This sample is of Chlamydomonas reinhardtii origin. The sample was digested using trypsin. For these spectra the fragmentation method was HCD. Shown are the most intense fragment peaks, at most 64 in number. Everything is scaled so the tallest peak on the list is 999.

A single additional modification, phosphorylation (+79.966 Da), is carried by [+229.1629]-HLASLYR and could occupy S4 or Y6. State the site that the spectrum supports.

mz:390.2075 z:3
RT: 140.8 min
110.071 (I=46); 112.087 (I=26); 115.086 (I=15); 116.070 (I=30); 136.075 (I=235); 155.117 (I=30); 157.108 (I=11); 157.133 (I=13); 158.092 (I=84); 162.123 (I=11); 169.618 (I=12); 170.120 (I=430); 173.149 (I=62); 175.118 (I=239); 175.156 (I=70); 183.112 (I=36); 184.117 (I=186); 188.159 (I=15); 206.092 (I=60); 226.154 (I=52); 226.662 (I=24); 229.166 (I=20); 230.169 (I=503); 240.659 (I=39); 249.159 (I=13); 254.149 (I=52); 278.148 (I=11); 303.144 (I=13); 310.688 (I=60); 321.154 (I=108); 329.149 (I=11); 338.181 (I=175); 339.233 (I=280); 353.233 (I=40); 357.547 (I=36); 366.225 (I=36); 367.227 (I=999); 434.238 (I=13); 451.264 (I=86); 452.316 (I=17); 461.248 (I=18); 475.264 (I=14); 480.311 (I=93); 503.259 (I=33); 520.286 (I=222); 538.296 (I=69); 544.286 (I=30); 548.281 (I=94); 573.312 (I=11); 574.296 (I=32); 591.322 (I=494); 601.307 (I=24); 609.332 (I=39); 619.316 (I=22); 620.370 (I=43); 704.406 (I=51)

Take y(2) at 338.181 and y(3) at 451.264: this evidence fits S4 and not Y6. With the modification at S4, the peptide reads [+229.1629]-HLAS[+79.9663]LYR.

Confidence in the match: 99%
Annotation: {"b(1)": 367.227, "intact tag": 230.169, "y(5)-H3PO4": 591.322, "a(1)": 339.233, "y(1)": 175.118, "Imm-Y": 136.075, "y(4)-H3PO4": 520.286, "b(1) 2+": 184.117, "y(2)": 338.181, "y(2)-NH3": 321.154, "b(2)": 480.311, "y(3)": 451.264, "y(1)-NH3": 158.092, "b(4)-H3PO4 2+": 310.688, "y(6)-H3PO4": 704.406, "Imm-H": 110.071, "b(4)-H3PO4": 620.370, "b(2) 2+": 240.659, "prec-H3PO4 3+": 357.547, "Imm-R-NH3": 112.087, "a(2)": 452.316, "y(3)-NH3": 434.238, "y(1)-H2O": 157.108}